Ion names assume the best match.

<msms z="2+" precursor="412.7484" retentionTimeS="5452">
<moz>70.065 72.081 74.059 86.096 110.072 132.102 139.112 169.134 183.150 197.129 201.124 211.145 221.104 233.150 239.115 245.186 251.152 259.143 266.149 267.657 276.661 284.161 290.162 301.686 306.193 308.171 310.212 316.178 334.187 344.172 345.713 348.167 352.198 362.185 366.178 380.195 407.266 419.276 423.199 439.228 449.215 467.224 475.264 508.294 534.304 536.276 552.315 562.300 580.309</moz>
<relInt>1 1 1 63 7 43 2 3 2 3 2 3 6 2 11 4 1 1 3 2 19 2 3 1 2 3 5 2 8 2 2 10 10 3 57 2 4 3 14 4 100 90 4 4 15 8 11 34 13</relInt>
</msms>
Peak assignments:
* 132.10 = y1 +L
* 245.19 = y2 +I
* 366.18 = b3 +DLH
* 467.22 = b4 +T
* 580.31 = b5 +L
* 348.17 = b3-H2O
* 449.22 = b4-H2O
* 562.30 = b5-H2O
* 201.12 = a2
* 439.23 = a4
* 552.32 = a5
* 221.10 = internal-HT-H2O
* 239.12 = internal-HT
* 251.15 = internal-LH
* 334.19 = internal-LHT-H2O
* 352.20 = internal-LHT
* 74.06 = T immonium
* 86.10 = L/I immonium
* 110.07 = H immonium
Candidate peptides:
1) DLHTLIL [90%]
PTMs: none
Molecular formula: C38H65N9O11
Theoretical neutral mass: 823.4804 Da
From protein: Decorin (Dcn, P28654)
Protein positions: 101-107
Observed mass: 823.482 Da
Cleavage: one end was not made by the enzyme

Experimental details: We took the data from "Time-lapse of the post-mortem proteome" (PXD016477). This sample is of Mus musculus origin. Conditions of this sample: strain: CBB6F1; material: mandible (dentary); genotype: wild type; treatment: post-mortem at 21 °C; time: 24 h post-mortem. Protease: trypsin. Spectrometer: Q Exactive.